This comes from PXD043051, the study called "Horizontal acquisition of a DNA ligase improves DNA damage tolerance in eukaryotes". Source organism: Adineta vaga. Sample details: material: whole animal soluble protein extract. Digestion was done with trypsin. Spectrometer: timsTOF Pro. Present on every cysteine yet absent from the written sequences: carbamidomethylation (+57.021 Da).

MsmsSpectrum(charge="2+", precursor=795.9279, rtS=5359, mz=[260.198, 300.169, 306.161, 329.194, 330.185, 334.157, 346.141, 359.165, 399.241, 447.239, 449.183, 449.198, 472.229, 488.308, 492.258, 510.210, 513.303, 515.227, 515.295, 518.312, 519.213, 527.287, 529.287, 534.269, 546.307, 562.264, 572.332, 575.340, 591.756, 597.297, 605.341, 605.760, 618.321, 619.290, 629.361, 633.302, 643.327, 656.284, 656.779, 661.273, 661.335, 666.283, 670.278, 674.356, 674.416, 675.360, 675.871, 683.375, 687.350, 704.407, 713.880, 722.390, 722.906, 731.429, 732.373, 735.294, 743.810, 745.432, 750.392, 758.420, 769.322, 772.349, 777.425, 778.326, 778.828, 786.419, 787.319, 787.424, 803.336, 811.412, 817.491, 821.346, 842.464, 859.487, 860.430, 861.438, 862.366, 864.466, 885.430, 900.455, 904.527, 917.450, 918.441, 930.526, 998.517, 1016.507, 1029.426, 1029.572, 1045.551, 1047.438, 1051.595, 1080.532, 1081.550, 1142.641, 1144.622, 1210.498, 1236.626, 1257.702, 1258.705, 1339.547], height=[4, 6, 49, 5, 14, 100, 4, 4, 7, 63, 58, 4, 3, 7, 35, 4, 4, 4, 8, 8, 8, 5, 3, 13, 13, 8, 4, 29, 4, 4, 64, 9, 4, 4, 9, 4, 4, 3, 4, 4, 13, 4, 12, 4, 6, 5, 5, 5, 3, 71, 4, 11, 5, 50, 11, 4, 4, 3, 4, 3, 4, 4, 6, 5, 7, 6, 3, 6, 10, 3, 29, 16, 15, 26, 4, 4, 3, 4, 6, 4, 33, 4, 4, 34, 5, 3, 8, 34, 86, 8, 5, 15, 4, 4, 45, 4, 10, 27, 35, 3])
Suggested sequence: unassigned
Neutral mass: 1589.841 Da